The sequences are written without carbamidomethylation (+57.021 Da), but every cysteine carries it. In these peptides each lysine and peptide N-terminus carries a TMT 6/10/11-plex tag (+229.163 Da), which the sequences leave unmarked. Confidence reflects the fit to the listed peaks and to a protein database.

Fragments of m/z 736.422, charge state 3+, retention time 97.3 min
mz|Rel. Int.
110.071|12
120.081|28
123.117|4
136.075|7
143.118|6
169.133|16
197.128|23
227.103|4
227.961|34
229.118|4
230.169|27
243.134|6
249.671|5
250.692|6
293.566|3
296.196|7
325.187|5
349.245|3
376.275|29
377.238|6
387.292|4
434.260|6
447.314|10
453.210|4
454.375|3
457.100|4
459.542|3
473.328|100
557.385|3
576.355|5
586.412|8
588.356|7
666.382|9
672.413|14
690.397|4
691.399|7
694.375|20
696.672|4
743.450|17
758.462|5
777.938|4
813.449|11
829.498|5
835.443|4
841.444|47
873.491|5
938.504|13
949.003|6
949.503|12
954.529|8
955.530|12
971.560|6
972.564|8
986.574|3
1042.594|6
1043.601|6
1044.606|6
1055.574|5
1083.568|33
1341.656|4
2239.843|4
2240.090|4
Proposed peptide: FGPYFIEPVVAGLDPK, 99%
Modified residues: only the fixed ones
Elemental formula: C102[13C]8H165N19[15N]2O26
Theoretical neutral mass: 2206.2444 Da
Matched intensity: 61%
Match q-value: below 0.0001
Neutral mass: 2206.244 Da
Residues the ladder does not order: P3-Y4, P8-V10, G12-L13
Interpreted peaks:
imm F	120.081
imm Y	136.075
PV-28 internal	169.133
PV internal	197.128
EP internal	227.103
LD internal	229.118
whole tag	230.169
IE internal	243.134
PVV internal	296.196
a1	349.245
y1	376.275
b1	377.238
b2	434.260
y2	473.328
y3	588.356
a4	666.382
b4	694.375
y5	758.462
a5	813.449
y6	829.498
b5	841.444
b6	954.529
a7	1055.574
b7	1083.568

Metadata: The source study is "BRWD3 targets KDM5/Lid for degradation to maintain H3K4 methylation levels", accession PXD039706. Species of origin: Drosophila melanogaster. Recorded for this sample: material: embryos; time: 18-24 h after egg laying; extract: anti-HA immunoprecipitation; mixed conditions: BRWD3-HA IP and Oregon-R control IP, 3 replicates each. The enzyme used for digestion was trypsin. Measured on Orbitrap Fusion (HCD).